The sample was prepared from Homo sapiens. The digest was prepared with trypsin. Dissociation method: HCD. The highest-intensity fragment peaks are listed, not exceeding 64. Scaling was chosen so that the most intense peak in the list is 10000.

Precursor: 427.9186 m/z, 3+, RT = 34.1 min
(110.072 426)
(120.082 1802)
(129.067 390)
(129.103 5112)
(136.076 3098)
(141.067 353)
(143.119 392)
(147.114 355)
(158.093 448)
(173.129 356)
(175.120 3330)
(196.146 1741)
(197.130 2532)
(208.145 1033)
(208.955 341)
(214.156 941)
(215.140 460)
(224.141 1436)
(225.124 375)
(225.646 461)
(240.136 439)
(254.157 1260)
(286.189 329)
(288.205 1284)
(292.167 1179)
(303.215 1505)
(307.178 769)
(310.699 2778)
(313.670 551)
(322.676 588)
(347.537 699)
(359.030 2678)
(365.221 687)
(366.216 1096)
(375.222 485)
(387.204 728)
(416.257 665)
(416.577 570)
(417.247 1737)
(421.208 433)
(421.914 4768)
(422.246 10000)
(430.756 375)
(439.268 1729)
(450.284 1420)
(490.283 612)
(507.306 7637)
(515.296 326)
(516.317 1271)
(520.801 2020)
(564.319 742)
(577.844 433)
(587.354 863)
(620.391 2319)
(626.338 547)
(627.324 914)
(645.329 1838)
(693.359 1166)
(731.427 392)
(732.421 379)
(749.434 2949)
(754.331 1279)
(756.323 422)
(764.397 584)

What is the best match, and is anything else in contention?
QLYKELGFKR (confidence 0.99)

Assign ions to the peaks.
[(175.120, "y1"), (303.215, "y2"), (450.284, "y3"), (225.646, "y3++"), (507.306, "y4"), (254.157, "y4++"), (620.391, "y5"), (310.699, "y5++"), (749.434, "y6"), (375.222, "y6++"), (439.268, "y7++"), (520.801, "y8++"), (347.537, "y8+++"), (158.093, "y1-NH3"), (286.189, "y2-NH3"), (490.283, "y4-NH3"), (731.427, "y6-H2O"), (366.216, "y6-H2O++"), (430.756, "y7-NH3++"), (224.141, "b2-H2O"), (225.124, "b2-NH3"), (387.204, "b3-H2O"), (515.296, "b4-H2O"), (645.329, "b5-NH3"), (322.676, "b5-H2O++"), (214.156, "a2"), (421.914, "precursor-H2O+++"), (422.246, "precursor-NH3+++"), (292.167, "int YK"), (421.208, "int YKE"), (120.082, "imm F"), (136.076, "imm Y")]